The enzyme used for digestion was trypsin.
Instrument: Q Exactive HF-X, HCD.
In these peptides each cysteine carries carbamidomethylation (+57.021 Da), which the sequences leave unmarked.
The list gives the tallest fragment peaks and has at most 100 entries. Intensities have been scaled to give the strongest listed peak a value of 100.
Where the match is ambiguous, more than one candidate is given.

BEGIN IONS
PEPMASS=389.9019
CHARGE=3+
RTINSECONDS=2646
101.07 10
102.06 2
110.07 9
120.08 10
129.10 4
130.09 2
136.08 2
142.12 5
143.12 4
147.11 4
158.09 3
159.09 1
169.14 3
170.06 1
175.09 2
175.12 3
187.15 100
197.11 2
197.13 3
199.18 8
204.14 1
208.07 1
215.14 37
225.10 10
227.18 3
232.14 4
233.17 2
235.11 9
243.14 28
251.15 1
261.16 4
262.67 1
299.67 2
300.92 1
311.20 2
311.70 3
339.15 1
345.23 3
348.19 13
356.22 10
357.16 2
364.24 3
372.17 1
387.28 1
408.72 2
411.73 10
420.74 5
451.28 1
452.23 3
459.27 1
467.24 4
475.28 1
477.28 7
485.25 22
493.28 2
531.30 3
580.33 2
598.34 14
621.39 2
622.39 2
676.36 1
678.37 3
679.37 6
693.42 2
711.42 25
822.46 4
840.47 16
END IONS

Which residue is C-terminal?
K, that is, lysine.

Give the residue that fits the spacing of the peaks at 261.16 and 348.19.
gap=87.03; residue=serine (S); residue mass=87.03

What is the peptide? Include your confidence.
TIIELIHSGGK
Confidence: secure, 99%

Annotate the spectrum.
102.06 immonium E | 110.07 immonium H | 129.10 y1-H2O | 130.09 y1-NH3 | 147.11 y1 | 187.15 a2 | 197.11 int HS-CO | 197.13 b2-H2O | 199.18 int II-CO | 204.14 y2 | 215.14 b2 | 225.10 int HS | 227.18 int II | 243.14 int IE | 251.15 int IH | 261.16 y3 | 299.67 y6(2+) | 339.15 int HSGG | 348.19 y4 | 356.22 y10(3+) | 364.24 int LIH | 411.73 y8-H2O(2+) | 420.74 y8(2+) | 467.24 y5-H2O | 477.28 y9(2+) | 485.25 y5 | 493.28 int ELIH | 580.33 y6-H2O | 598.34 y6 | 693.42 y7-H2O | 711.42 y7 | 822.46 y8-H2O | 840.47 y8